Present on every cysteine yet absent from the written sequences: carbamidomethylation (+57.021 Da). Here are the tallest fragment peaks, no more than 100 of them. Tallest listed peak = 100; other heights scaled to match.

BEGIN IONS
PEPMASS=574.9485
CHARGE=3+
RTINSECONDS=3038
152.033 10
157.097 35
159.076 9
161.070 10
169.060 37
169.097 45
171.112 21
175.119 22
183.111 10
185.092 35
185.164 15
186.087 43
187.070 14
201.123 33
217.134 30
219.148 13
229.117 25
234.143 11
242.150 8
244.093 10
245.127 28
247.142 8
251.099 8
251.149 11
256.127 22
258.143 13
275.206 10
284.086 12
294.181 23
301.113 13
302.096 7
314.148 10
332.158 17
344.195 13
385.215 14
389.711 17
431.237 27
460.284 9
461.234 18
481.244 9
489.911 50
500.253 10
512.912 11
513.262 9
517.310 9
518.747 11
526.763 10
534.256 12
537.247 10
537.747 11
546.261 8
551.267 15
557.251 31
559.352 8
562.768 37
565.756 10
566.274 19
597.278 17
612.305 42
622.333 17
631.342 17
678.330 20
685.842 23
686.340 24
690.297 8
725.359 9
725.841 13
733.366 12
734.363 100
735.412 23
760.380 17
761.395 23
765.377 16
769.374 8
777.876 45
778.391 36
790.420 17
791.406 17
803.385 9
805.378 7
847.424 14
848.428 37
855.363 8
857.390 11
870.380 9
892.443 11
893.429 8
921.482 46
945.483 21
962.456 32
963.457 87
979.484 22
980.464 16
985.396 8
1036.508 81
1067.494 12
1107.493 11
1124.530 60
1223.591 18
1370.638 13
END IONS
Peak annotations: {"y2": 275.21, "y4": 517.31, "y5": 631.34, "y6++": 389.71, "y7": 893.43, "y8": 980.46, "y9": 1067.49, "y9++": 534.26, "y10": 1124.53, "y10++": 562.77, "y11": 1223.59, "y11++": 612.31, "y12": 1370.64, "y12++": 685.84, "y13++": 734.36, "y13+++": 489.91, "y14++": 777.88, "y15+++": 551.27, "b2": 169.10, "b3": 256.13, "b5": 500.25, "y6-NH3": 761.40, "y8-H2O": 962.46, "y8-NH3": 963.46, "y10-NH3": 1107.49, "y13-NH3++": 725.84, "y14-NH3++": 769.37, "b8-H2O": 725.36, "int SPF-H2O": 314.15, "int SPF": 332.16, "int PFV": 344.20, "y12++ isotope": 686.34}
Best hit: APSPFVGSSDFNNQKK (prob. 0.99)
Elemental formula: C76H115N21O25
Calculated monoisotopic mass: 1721.8373 Da
Precursor error: -7.9 ppm
Probably mixed in: IGSTIDDTISK (2+, m/z 575.31): b2 171.11, y2 234.14, b3 258.14, y6 678.33, y7 791.41, y9 979.48, y10 1036.51

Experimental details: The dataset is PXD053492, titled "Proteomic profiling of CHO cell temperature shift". The sample material stems from Cricetulus griseus. The sample: strain: CHO-K1 (monoclonal antibody producing); material: cells; medium: SFM-II; treatment: temperature shift to 31 °C. enzyme=trypsin. Mass spectrometer: Orbitrap Eclipse. Fragmentation method: HCD.